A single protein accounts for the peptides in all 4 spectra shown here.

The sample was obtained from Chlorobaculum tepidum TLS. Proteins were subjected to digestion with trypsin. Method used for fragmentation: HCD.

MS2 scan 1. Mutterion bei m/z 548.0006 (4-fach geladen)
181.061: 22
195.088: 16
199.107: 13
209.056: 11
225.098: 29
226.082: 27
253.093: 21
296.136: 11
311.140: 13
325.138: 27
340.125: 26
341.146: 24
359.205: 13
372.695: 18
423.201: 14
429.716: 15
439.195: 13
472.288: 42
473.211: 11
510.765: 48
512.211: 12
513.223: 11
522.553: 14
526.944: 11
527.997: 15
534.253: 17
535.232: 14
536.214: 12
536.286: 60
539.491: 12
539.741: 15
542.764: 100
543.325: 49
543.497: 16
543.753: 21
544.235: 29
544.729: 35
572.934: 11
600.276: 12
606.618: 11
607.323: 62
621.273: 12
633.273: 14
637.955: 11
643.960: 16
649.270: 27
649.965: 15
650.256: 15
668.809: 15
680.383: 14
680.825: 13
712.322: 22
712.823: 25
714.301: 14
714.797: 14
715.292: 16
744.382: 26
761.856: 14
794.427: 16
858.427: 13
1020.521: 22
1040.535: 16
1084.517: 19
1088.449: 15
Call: QNETGHVSHDPENHALM(ox)TR (firm, 99%)
Peak identities: 195.088: GH internal | 225.098: b2-H2O | 226.082: b2-NH3 | 253.093: HD internal | 296.136: TGH internal | 325.138: b6-H2O++ | 340.125: SHD internal | 341.146: PEN internal | 359.205: y3-CH4SO | 372.695: y6++ | 423.201: y3 | 429.716: y7++ | 439.195: VSHD internal | 472.288: y4-CH4SO | 510.765: y9-CH4SO++ | 512.211: b5-H2O | 534.253: y9-NH3++ | 536.286: y4 | 542.764: y9++ | 543.325: y5-CH4SO | 543.497: precursor-H2O++++ | 544.235: b10-H2O++ | 544.729: b10-NH3++ | 572.934: y15+++ | 600.276: y10++ | 606.618: y16+++ | 607.323: y5 | 649.270: b6-H2O | 650.256: b6-NH3 | 668.809: y11++ | 680.383: y6-CH4SO | 712.322: y12++ | 712.823: y12++ 13C | 714.301: b13-H2O++ | 714.797: b13-NH3++ | 744.382: y6 | 761.856: y13++ | 794.427: y7-CH4SO | 858.427: y7 | 1020.521: y9-CH4SO | 1084.517: y9 | 1088.449: b10-NH3

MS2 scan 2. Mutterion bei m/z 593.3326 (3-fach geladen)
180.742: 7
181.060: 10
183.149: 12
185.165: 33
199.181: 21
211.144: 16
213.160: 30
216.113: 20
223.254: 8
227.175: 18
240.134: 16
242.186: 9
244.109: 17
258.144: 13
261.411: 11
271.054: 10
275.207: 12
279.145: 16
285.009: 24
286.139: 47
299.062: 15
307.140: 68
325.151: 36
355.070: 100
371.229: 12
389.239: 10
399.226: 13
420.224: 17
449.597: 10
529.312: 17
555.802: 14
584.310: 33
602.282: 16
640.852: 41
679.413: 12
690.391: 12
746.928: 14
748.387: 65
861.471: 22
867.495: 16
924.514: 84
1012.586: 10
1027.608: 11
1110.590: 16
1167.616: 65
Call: GDLLVLGWGSTYGAIKK (firm, 99%)
Peak identities: 258.144: a3 | 275.207: y2 | 286.139: b3 | 371.229: a4 | 399.226: b4 | 555.802: y10++ | 584.310: y11++ | 640.852: y12++ | 679.413: y6 | 690.391: y13++ | 746.928: y14++ | 867.495: y8 | 924.514: y9 | 1110.590: y10 | 1167.616: y11

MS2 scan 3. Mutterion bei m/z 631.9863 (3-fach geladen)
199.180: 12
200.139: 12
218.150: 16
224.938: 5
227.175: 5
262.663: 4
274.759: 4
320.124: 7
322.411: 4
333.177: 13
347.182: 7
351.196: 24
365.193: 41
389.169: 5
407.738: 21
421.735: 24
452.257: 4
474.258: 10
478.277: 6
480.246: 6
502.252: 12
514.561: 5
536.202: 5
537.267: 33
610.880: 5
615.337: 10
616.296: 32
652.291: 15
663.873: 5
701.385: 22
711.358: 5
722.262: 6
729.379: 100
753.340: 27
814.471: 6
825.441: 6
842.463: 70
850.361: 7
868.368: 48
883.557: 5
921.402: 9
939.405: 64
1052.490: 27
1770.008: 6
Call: NLHHGGIIIADTDGFDAK (firm, 99%)
Peak identities: 199.180: II-CO internal | 200.139: a2 | 218.150: y2 | 227.175: II internal | 320.124: DGF internal | 333.177: y3 | 347.182: b3-H2O | 365.193: b3 | 389.169: HHGG internal | 421.735: b8++ | 474.258: a4 | 478.277: b9++ | 480.246: y4 | 502.252: b4 | 537.267: y5 | 616.296: b6 | 652.291: y6 | 701.385: a7 | 729.379: b7 | 753.340: y7 | 814.471: a8 | 825.441: b8-NH3 | 842.463: b8 | 850.361: y8-H2O | 868.368: y8 | 921.402: y9-H2O | 939.405: y9 | 1052.490: y10

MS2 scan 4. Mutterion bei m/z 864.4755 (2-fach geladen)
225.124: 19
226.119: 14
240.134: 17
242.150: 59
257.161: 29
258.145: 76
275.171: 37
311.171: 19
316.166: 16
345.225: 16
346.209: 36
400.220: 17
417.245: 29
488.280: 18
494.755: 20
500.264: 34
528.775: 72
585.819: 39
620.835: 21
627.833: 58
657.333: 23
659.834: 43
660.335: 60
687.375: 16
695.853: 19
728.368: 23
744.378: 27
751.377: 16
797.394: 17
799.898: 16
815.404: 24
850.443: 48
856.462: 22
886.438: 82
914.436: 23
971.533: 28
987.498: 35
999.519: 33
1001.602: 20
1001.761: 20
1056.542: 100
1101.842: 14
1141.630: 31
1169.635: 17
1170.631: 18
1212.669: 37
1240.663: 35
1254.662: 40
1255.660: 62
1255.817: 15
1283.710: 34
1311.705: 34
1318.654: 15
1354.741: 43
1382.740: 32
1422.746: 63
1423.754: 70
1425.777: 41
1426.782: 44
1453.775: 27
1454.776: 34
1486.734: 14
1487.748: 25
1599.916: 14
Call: RVTGNEASAIGLAAAAQK (firm, 99%)
Peak identities: 242.150: AIG internal | 257.161: y2-H2O | 258.145: y2-NH3 | 275.171: y2 | 346.209: y3 | 400.220: y4-NH3 | 417.245: y4 | 488.280: y5 | 500.264: b10++ | 528.775: b11++ | 620.835: b13++ | 657.333: b6 | 728.368: b7 | 797.394: b8-H2O | 815.404: b8 | 886.438: b9 | 971.533: a10 | 999.519: b10 | 1056.542: b11 | 1141.630: a12 | 1169.635: b12 | 1170.631: b12 13C | 1212.669: a13 | 1240.663: b13 | 1283.710: a14 | 1311.705: b14 | 1354.741: a15 | 1382.740: b15 | 1425.777: a16 | 1426.782: a16 13C | 1453.775: b16 | 1454.776: b16 13C

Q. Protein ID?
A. Alpha oxoglutarate ferredoxin oxidoreductase, alpha subunit (CT0163, Q8KG07).

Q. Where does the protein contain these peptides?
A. NLHHGGIIIADTDGFDAK (105-122), RVTGNEASAIGLAAAAQK (247-264), QNETGHVSHDPENHALMTR (482-500), GDLLVLGWGSTYGAIKK (525-541).

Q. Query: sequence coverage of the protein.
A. In residues: 72 of 627, or 11%.